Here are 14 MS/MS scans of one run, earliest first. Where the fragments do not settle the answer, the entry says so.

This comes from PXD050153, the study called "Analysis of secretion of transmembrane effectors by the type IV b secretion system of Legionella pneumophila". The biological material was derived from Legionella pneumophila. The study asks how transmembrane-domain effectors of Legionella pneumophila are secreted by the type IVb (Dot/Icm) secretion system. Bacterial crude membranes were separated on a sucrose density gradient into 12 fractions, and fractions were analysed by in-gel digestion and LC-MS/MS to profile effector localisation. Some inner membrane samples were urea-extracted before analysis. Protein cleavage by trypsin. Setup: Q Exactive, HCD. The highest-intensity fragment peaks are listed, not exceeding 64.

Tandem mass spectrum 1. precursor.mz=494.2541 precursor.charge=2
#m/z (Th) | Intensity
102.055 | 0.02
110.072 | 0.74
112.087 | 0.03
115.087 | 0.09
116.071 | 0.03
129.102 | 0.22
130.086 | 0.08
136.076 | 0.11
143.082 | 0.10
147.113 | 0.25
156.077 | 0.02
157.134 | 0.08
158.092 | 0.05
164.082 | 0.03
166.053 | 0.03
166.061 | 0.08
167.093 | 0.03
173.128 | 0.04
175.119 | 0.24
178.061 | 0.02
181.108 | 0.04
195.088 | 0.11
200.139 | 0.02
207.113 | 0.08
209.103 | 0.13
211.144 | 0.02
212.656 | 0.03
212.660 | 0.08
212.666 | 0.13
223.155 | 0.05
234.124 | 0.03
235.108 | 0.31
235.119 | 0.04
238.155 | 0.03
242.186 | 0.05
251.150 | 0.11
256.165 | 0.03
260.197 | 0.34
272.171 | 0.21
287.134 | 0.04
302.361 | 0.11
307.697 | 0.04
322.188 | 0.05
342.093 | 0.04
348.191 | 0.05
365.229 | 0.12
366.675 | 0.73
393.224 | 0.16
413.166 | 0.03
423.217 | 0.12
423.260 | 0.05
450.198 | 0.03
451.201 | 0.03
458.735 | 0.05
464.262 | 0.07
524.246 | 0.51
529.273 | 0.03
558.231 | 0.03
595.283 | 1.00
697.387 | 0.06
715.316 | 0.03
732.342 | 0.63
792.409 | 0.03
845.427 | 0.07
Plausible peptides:
1. AAIHAGYER (99%)
Error: +0.3 ppm | Residues the ladder does not order: G6-E8
Peaks accounted for: 175.119 y1, 524.246 y4, 595.283 y5, 732.342 y6, 366.675 y6^2+, 845.427 y7, 423.217 y7^2+, 458.735 y8^2+, 143.082 b2, 256.165 b3, 393.224 b4, 464.262 b5, 158.092 y1-NH3, 287.134 y2-NH3, 450.198 y3-NH3, 715.316 y6-NH3, 238.155 b3-H2O, 115.087 a2, 365.229 a4, 181.108 internal HA-CO, 209.103 internal HA, 223.155 internal IH-CO, 251.150 internal IH, 322.188 internal AIH, 102.055 E immonium, 110.072 H immonium, 112.087 R-NH3 immonium, 136.076 Y immonium

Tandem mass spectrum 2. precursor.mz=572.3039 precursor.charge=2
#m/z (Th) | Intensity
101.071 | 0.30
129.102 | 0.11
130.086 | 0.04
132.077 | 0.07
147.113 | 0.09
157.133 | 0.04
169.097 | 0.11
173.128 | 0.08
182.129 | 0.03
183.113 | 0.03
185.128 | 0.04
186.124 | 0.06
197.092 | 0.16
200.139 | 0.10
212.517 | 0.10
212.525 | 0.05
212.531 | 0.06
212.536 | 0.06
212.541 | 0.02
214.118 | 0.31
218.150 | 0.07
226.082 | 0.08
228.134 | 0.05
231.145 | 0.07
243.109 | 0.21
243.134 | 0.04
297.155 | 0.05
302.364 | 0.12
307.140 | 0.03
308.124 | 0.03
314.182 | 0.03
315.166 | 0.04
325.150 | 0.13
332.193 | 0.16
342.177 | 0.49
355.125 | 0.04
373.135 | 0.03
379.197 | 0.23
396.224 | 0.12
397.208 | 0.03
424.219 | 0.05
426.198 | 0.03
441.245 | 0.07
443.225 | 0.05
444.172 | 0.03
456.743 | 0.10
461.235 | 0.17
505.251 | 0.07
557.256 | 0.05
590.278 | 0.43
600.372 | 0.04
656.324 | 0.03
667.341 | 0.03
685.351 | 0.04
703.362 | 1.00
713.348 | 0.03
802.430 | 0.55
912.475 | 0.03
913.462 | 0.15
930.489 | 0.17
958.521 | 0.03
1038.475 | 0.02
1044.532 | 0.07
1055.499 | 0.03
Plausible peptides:
1. VNQVIEENAK (99%)
Error: +0.1 ppm | Residues the ladder does not order: none
Peaks accounted for: 147.113 y1, 218.150 y2, 332.193 y3, 461.235 y4, 590.278 y5, 703.362 y6, 802.430 y7, 930.489 y8, 1044.532 y9, 214.118 b2, 342.177 b3, 441.245 b4, 129.102 y1-H2O, 130.086 y1-NH3, 200.139 y2-H2O, 315.166 y3-NH3, 443.225 y4-H2O, 685.351 y6-H2O, 912.475 y8-H2O, 913.462 y8-NH3, 456.743 y8-H2O^2+, 197.092 b2-NH3, 325.150 b3-NH3, 424.219 b4-NH3, 186.124 a2, 314.182 a3, 228.134 internal QV, 243.109 internal NQ, 243.134 internal IE, 355.125 internal EEN-H2O, 373.135 internal EEN, 444.172 internal EENA, 101.071 Q immonium

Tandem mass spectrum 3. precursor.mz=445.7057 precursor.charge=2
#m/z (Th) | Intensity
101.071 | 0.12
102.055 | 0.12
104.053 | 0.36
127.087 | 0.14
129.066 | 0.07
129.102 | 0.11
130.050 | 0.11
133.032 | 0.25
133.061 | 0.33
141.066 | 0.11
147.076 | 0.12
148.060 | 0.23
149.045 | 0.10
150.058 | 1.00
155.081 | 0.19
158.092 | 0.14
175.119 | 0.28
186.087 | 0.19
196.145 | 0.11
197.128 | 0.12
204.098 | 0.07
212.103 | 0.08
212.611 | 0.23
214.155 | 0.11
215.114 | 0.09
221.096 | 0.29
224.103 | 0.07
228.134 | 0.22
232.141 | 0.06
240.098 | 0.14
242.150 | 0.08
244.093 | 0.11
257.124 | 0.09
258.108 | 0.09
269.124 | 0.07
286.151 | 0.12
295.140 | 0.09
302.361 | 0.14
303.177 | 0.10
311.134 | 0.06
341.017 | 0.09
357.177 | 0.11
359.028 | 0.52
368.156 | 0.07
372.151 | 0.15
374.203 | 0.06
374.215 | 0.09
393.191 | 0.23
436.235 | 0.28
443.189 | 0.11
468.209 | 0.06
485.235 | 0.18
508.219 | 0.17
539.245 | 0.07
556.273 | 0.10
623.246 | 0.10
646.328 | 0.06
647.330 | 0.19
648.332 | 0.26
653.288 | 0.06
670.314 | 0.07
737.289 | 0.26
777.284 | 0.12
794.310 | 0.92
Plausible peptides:
1. INEQANAM (99%)
Error: +0.5 ppm | Residues the ladder does not order: I1-N2
Peaks accounted for: 150.058 y1, 221.096 y2, 228.134 b2, 357.177 b3, 485.235 b4, 556.273 b5, 670.314 b6, 468.209 b4-NH3, 539.245 b5-NH3, 653.288 b6-NH3, 257.124 internal ANA, 372.151 internal NEQ, 443.189 internal NEQA, 101.071 Q immonium, 102.055 E immonium, 104.053 M immonium

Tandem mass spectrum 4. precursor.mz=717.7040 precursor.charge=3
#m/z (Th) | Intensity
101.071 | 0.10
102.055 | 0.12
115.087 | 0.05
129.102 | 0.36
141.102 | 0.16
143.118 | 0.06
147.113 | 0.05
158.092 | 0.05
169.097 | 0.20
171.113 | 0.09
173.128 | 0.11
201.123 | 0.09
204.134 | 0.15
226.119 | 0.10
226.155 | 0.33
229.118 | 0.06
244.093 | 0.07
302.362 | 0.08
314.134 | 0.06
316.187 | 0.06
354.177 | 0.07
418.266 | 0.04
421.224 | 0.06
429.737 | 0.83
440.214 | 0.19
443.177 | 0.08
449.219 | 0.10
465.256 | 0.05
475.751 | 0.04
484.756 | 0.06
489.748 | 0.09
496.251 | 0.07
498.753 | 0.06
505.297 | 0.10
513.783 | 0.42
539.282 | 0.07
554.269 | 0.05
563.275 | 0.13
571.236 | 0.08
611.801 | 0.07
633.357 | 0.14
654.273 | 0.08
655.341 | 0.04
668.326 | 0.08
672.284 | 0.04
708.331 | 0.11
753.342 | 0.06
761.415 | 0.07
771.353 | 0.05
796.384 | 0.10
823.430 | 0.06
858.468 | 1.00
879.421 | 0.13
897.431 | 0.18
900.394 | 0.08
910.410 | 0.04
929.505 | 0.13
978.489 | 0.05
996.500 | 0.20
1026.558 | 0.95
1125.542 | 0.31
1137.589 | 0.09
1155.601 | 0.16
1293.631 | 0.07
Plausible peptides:
1. PKPTDEQTVEPAPQQSTLGK (99%)
Error: +2.2 ppm | Residues the ladder does not order: P1-K2, P3-D5, T17-L18
Peaks accounted for: 147.113 y1, 204.134 y2, 418.266 y4, 505.297 y5, 633.357 y6, 761.415 y7, 858.468 y8, 429.737 y8^2+, 929.505 y9, 465.256 y9^2+, 1026.558 y10, 513.783 y10^2+, 1155.601 y11, 226.155 b2, 539.282 b5, 668.326 b6, 796.384 b7, 897.431 b8, 449.219 b8^2+, 996.500 b9, 498.753 b9^2+, 1125.542 b10, 563.275 b10^2+, 611.801 b11^2+, 1293.631 b12, 129.102 y1-H2O, 201.123 y4-NH3^2+, 421.224 y8-NH3^2+, 1137.589 y11-H2O, 879.421 b8-H2O, 440.214 b8-H2O^2+, 978.489 b9-H2O, 489.748 b9-H2O^2+, 554.269 b10-H2O^2+, 141.102 internal PA-CO, 143.118 internal LG-CO, 169.097 internal PA, 171.113 internal LG, 226.119 internal PQ, 229.118 internal VE, 314.134 internal PTD, 354.177 internal PQQ, 443.177 internal PTDE, 571.236 internal PTDEQ, 655.341 internal PQQSTL, 672.284 internal PTDEQT, 101.071 Q immonium, 102.055 E immonium

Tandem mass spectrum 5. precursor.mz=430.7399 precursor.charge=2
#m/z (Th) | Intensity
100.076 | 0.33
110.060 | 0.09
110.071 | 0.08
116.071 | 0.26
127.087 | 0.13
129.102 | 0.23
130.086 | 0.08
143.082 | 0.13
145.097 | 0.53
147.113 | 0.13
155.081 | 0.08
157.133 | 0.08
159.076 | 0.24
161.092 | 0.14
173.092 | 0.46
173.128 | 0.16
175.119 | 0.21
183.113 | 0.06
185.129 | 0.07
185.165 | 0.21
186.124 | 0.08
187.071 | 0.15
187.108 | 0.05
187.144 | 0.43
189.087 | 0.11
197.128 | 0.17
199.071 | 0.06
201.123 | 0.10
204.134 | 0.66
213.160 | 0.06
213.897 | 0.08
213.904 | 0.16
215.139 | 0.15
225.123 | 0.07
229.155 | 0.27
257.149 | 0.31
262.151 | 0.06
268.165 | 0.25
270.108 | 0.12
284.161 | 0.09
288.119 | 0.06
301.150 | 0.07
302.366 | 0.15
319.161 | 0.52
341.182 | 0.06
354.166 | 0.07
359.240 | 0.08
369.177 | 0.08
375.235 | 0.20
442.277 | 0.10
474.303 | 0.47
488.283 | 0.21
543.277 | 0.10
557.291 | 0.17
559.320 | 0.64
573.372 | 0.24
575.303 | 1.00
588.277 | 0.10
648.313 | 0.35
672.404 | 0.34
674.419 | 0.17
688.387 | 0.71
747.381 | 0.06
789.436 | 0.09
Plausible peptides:
1. ATIE[Methyl]IDGK (90%)
Error: +0.2 ppm | Residues the ladder does not order: E4-I5
Peaks accounted for: 147.113 y1, 204.134 y2, 319.161 y3, 575.303 y5, 688.387 y6, 789.436 y7, 173.092 b2, 129.102 y1-H2O, 130.086 y1-NH3, 186.124 y2-H2O, 187.108 y2-NH3, 301.150 y3-H2O, 557.291 y5-H2O, 155.081 b2-H2O, 268.165 b3-H2O, 145.097 a2

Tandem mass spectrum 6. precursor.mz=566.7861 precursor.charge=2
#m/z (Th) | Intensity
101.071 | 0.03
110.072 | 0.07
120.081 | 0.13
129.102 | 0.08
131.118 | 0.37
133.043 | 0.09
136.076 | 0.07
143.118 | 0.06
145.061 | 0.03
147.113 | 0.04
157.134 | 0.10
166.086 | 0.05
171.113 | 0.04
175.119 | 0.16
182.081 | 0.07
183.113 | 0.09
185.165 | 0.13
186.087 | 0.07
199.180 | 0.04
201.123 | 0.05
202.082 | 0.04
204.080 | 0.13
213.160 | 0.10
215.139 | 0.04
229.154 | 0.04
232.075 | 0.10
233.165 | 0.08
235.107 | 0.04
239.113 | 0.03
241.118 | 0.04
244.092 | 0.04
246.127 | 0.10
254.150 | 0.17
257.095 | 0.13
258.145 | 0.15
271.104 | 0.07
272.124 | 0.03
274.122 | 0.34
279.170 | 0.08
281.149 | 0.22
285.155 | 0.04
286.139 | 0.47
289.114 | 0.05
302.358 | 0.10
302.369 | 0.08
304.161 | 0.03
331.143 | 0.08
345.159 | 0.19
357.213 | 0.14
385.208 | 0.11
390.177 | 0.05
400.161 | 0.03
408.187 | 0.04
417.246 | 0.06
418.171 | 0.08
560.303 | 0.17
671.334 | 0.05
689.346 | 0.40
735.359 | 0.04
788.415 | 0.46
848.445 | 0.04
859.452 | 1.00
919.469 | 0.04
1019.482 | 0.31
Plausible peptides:
1. IC[Carbamidomethyl]AVEE[Methyl]LER (90%)
Error: -1.6 ppm | Residues the ladder does not order: none
Peaks accounted for: 175.119 y1, 304.161 y2, 417.246 y3, 560.303 y4, 689.346 y5, 788.415 y6, 859.452 y7, 1019.482 y8, 274.122 b2, 345.159 b3, 671.334 y5-H2O, 246.127 a2, 143.118 internal AV-CO, 171.113 internal AV, 204.080 internal C[Carbamidomethyl]A-CO, 232.075 internal C[Carbamidomethyl]A, 331.143 internal C[Carbamidomethyl]AV, 133.043 C(cam) immonium

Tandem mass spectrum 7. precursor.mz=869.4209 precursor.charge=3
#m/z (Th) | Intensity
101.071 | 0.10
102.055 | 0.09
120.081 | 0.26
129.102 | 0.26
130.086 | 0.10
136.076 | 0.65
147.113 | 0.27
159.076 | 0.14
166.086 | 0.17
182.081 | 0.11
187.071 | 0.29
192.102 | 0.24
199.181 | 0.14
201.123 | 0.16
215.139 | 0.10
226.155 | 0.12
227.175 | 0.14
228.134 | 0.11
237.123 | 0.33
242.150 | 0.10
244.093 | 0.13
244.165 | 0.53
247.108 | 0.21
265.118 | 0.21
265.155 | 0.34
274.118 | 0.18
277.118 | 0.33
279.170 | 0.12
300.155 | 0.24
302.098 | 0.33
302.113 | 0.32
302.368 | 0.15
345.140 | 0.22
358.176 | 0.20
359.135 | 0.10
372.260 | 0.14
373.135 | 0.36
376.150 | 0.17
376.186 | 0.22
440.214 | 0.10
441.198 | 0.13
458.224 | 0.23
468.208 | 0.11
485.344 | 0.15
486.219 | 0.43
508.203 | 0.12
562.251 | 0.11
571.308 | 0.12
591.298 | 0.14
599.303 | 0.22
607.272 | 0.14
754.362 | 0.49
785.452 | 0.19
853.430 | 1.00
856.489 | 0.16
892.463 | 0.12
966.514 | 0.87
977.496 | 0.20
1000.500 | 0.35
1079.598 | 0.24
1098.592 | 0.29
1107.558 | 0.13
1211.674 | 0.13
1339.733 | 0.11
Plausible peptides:
1. YTENVTDATE[Methyl]EQINQAANDLKPK (45%)
2. YTENVTDATEE[Methyl]QINQAANDLKPK (45%)
Peaks accounted for (first sequence): 147.113 y1, 244.165 y2, 372.260 y3, 485.344 y4, 785.452 y7, 856.489 y8, 1098.592 y10, 1211.674 y11, 1339.733 y12, 892.463 y16^2+, 1000.500 y18^2+, 265.118 b2, 508.203 b4, 607.272 b5, 129.102 y1-H2O, 130.086 y1-NH3, 226.155 y2-H2O, 247.108 b2-H2O, 376.150 b3-H2O, 237.123 a2, 345.140 internal TEN, 101.071 Q immonium, 102.055 E immonium, 136.076 Y immonium

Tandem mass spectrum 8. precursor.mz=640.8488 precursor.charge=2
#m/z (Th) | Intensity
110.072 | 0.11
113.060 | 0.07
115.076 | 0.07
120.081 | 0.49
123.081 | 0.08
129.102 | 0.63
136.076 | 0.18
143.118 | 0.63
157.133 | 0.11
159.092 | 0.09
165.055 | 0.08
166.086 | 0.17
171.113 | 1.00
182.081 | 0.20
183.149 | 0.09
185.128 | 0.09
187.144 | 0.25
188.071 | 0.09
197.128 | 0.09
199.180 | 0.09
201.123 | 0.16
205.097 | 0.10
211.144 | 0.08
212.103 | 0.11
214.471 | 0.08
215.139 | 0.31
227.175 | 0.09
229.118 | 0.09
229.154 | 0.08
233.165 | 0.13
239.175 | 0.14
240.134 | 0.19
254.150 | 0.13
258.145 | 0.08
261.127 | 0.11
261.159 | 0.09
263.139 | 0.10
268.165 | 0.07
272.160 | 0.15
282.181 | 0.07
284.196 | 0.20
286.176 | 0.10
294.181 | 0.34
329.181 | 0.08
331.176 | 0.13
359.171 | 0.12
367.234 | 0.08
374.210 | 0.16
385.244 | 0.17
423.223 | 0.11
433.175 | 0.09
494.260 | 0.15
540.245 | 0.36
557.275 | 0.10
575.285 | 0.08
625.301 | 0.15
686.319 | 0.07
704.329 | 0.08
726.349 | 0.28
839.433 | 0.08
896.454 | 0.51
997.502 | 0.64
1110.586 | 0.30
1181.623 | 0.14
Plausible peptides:
1. VALTGLTMAEKF (99%)
Error: -1.2 ppm | Residues the ladder does not order: none
Peaks accounted for: 166.086 y1, 294.181 y2, 423.223 y3, 494.260 y4, 625.301 y5, 726.349 y6, 839.433 y7, 896.454 y8, 997.502 y9, 1110.586 y10, 1181.623 y11, 171.113 b2, 284.196 b3, 385.244 b4, 367.234 b4-H2O, 143.118 a2, 157.133 internal AL-CO, 185.128 internal AL, 187.144 internal LT-CO, 197.128 internal LT-H2O, 215.139 internal LT, 240.134 internal EK-H2O, 254.150 internal LTG-H2O, 258.145 internal EK, 268.165 internal ALT-H2O, 272.160 internal LTG, 286.176 internal ALT, 329.181 internal AEK, 433.175 internal TMAE, 120.081 F immonium

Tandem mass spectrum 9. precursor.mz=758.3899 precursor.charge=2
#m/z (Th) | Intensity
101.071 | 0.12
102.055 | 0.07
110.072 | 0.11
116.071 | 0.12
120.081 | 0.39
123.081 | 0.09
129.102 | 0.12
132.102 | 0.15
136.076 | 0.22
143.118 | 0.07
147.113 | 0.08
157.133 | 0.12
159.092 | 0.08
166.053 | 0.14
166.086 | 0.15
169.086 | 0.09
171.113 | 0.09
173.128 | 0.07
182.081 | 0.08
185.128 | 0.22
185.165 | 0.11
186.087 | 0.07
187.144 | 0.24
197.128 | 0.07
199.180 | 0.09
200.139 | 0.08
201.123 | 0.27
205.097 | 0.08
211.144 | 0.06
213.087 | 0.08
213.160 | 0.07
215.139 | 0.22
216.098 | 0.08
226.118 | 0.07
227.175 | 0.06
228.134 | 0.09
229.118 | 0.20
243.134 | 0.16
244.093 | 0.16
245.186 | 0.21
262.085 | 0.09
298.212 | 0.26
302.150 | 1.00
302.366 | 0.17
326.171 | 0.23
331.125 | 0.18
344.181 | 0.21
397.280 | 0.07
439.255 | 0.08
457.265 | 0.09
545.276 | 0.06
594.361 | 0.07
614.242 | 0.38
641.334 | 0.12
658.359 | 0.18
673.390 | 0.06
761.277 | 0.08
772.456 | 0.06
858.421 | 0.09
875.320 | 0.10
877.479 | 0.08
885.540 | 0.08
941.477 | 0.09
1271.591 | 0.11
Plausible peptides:
1. LALVNM[Oxidation]PDASQDLL (99%)
Error: +0.1 ppm | Residues the ladder does not order: L1-A2, N5-M6, P7-A9, S10-D12
Peaks accounted for: 132.102 y1, 245.186 y2, 858.421 y8, 185.128 b2, 298.212 b3, 397.280 b4, 658.359 b6, 941.477 b9, 1271.591 b12, 227.175 y2-H2O, 594.361 b6-CH4SO, 641.334 b6-NH3, 877.479 b9-CH4SO, 157.133 a2, 101.071 Q immonium

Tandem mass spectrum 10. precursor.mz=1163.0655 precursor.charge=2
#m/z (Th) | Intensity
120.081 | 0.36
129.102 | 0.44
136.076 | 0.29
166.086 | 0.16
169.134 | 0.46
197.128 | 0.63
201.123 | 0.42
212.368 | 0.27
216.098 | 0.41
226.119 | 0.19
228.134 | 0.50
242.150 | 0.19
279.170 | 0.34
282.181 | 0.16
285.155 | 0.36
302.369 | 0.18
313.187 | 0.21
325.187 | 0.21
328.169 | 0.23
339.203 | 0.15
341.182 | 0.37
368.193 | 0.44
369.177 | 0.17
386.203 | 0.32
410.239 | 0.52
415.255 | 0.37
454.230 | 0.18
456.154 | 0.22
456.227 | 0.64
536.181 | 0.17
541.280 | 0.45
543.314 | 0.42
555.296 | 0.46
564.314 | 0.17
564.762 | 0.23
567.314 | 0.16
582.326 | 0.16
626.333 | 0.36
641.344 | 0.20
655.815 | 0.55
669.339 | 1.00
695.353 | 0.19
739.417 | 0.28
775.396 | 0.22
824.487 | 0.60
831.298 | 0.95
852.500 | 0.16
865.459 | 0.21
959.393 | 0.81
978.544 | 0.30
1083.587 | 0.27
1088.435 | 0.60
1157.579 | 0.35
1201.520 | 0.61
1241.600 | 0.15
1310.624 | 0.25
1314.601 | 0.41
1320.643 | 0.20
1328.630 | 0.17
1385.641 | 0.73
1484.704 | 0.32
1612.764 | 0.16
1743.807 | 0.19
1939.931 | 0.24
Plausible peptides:
1. LNGTPVMQVALLEKPDYC[Carbamidomethyl]NY (99%)
Error: -0.7 ppm | Residues the ladder does not order: L1-N2, P5-V6, P15-Y17, C18-Y20
Peaks accounted for: 456.154 y3, 831.298 y6, 959.393 y7, 1088.435 y8, 1201.520 y9, 1314.601 y10, 1385.641 y11, 1484.704 y12, 1612.764 y13, 1743.807 y14, 1939.931 y16, 228.134 b2, 285.155 b3, 386.203 b4, 582.326 b6, 368.193 b4-H2O, 369.177 b4-NH3, 564.314 b6-H2O, 695.353 b7-H2O, 328.169 internal PVM, 341.182 internal KPD, 456.227 internal PVMQ, 536.181 internal PDYC[Carbamidomethyl], 555.296 internal PVMQV, 626.333 internal PVMQVA, 136.076 Y immonium

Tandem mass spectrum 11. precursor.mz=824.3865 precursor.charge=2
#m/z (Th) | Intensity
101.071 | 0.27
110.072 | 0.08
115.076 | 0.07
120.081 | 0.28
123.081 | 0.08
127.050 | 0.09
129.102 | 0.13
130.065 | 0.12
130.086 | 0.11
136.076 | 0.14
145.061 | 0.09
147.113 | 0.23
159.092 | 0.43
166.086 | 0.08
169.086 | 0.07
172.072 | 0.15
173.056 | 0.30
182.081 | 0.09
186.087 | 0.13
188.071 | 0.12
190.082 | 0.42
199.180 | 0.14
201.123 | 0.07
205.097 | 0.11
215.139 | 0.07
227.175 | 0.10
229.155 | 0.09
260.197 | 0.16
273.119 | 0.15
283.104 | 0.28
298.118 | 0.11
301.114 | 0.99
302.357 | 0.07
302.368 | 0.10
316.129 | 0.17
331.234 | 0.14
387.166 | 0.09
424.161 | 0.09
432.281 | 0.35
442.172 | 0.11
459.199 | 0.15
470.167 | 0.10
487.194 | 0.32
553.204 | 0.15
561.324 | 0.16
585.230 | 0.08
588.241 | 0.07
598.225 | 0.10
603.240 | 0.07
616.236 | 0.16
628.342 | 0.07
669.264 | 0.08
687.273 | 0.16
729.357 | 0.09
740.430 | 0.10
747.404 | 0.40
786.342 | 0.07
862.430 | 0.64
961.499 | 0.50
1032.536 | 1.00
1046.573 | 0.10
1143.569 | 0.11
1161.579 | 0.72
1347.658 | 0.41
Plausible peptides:
1. N[Deamidated]GQWEAVDWETALK (95%)
Error: +0.5 ppm | Residues the ladder does not order: N1-G2
Peaks accounted for: 147.113 y1, 260.197 y2, 331.234 y3, 432.281 y4, 561.324 y5, 747.404 y6, 862.430 y7, 961.499 y8, 1032.536 y9, 1161.579 y10, 1347.658 y11, 173.056 b2, 301.114 b3, 487.194 b4, 616.236 b5, 687.273 b6, 786.342 b7, 129.102 y1-H2O, 130.086 y1-NH3, 1143.569 y10-H2O, 729.357 y12-H2O^2+, 283.104 b3-H2O, 470.167 b4-NH3, 598.225 b5-H2O, 669.264 b6-H2O, 145.061 a2, 273.119 a3, 459.199 a4, 588.241 a5, 186.087 internal GQ, 298.118 internal WE-H2O, 316.129 internal WE, 387.166 internal WEA, 101.071 Q immonium, 159.092 W immonium

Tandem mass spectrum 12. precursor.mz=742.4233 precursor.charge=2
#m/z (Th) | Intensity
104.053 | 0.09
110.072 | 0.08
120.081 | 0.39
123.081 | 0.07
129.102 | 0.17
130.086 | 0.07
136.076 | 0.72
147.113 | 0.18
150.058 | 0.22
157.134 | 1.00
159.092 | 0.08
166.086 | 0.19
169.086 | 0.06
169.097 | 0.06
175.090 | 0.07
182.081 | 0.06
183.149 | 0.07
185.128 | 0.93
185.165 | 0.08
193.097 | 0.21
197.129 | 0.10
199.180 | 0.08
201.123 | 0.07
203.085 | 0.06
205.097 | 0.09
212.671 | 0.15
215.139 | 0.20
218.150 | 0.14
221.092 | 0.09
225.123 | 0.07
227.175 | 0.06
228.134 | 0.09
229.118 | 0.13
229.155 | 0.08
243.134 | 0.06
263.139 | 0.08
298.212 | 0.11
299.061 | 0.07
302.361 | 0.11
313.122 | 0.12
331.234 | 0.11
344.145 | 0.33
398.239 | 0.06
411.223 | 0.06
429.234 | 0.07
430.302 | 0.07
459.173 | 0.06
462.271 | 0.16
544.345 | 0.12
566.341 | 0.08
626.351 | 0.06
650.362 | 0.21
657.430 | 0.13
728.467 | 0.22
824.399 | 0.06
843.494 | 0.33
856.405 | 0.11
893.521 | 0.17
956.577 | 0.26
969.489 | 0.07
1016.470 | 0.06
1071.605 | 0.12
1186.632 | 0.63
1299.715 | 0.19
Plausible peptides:
1. AILN[Deamidated]DLDALNVIAK (99%)
Error: +1.8 ppm | Residues the ladder does not order: A1-I2
Peaks accounted for: 147.113 y1, 218.150 y2, 331.234 y3, 430.302 y4, 544.345 y5, 657.430 y6, 728.467 y7, 843.494 y8, 956.577 y9, 1071.605 y10, 1186.632 y11, 1299.715 y12, 650.362 y12^2+, 185.128 b2, 298.212 b3, 129.102 y1-H2O, 130.086 y1-NH3, 201.123 y2-NH3, 157.134 a2, 199.180 internal IL-CO, 227.175 internal IL, 228.134 internal LN, 229.118 internal LN[Deamidated], 344.145 internal LN[Deamidated]D, 398.239 internal ALNV, 459.173 internal N[Deamidated]DLD

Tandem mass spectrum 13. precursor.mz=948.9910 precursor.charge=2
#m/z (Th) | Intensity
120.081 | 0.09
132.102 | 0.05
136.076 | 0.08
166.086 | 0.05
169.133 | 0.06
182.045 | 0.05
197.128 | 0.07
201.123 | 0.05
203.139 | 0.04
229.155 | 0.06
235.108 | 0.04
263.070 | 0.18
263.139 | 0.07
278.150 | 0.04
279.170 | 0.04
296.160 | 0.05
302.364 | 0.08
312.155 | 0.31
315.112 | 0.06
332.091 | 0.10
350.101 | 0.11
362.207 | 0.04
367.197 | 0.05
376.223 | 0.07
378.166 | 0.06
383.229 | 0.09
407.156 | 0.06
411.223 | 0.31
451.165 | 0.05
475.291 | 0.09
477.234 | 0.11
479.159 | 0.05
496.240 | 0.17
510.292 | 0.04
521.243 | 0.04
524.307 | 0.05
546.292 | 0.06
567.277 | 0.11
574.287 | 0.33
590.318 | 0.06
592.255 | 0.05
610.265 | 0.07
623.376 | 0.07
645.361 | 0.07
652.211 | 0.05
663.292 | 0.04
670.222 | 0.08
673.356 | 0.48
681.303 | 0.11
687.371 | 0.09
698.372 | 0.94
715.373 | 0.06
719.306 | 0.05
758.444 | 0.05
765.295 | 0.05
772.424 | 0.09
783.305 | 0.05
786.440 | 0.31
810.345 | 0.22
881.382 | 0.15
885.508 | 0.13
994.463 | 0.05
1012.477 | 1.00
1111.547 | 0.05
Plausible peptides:
1. IVPVDVYVPGC[Carbamidomethyl]PPTAEAL (90%)
Error: -1.5 ppm | Residues the ladder does not order: I1-D5, P9-C11, P12-E16
Peaks accounted for: 132.102 y1, 203.139 y2, 698.372 y7, 1012.477 y10, 1111.547 y11, 524.307 b5, 623.376 b6, 786.440 b7, 885.508 b8, 994.463 y10-H2O, 758.444 a7, 278.150 internal PPT-H2O, 296.160 internal PPT, 312.155 internal PVD, 315.112 internal PGC[Carbamidomethyl], 362.207 internal VYV, 367.197 internal PPTA, 378.166 internal DVY, 411.223 internal VPVD, 477.234 internal VDVY, 496.240 internal PPTAE, 567.277 internal PPTAEA, 574.287 internal PVDVY, 610.265 internal PGC[Carbamidomethyl]PPT, 673.356 internal PVDVYV, 136.076 Y immonium

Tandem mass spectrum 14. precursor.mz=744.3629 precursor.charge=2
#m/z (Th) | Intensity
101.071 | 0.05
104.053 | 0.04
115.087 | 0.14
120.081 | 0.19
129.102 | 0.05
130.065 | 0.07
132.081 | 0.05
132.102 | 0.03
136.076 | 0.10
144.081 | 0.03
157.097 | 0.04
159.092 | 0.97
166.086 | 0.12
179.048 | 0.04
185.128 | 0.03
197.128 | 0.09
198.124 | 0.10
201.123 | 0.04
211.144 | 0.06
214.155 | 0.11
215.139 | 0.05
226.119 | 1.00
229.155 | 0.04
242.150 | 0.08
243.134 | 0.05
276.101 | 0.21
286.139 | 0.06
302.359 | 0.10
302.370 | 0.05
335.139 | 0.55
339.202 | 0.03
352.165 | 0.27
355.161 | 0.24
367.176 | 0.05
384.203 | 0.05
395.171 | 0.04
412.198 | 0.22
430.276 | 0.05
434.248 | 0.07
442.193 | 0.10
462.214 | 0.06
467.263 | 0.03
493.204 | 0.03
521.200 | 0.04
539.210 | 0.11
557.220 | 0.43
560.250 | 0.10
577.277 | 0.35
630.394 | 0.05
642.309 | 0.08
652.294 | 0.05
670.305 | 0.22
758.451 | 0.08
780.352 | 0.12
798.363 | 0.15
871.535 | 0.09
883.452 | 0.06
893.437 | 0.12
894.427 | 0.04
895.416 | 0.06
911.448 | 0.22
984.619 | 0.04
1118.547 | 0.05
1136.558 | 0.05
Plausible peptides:
1. QLPQESDIPQWF (99%)
Error: +1.3 ppm | Residues the ladder does not order: Q1-L2, E5-D7, P9-Q10
Peaks accounted for: 166.086 y1, 352.165 y2, 577.277 y4, 242.150 b2, 339.202 b3, 467.263 b4, 798.363 b7, 911.448 b8, 1136.558 b10, 462.214 y3-H2O, 560.250 y4-NH3, 780.352 b7-H2O, 893.437 b8-H2O, 894.427 b8-NH3, 1118.547 b10-H2O, 101.071 a1, 214.155 a2, 883.452 a8, 355.161 internal PQE, 412.198 internal PQW, 442.193 internal PQES, 557.220 internal PQESD, 670.305 internal PQESDI, 120.081 F immonium, 159.092 W immonium